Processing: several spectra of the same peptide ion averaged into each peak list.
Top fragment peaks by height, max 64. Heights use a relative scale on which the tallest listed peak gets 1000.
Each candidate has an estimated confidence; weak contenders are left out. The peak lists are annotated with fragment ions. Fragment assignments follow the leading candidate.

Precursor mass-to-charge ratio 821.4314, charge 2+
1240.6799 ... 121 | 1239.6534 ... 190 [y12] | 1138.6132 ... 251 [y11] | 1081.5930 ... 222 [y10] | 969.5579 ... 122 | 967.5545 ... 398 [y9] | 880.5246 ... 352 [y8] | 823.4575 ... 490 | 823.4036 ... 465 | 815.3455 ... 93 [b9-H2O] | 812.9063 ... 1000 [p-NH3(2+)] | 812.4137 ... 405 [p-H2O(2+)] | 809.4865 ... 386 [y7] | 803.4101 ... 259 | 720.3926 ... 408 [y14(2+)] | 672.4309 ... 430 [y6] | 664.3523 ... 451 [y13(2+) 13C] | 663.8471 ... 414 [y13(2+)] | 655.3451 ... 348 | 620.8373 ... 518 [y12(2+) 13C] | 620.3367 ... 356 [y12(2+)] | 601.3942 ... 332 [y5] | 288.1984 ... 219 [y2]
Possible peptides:
- SDLSTGNSAHASLLLR 99%
PTMs: none
Calculated monoisotopic mass: 1640.8482 Da

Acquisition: The sample was obtained from Zea mays. Peptides were fragmented with CID.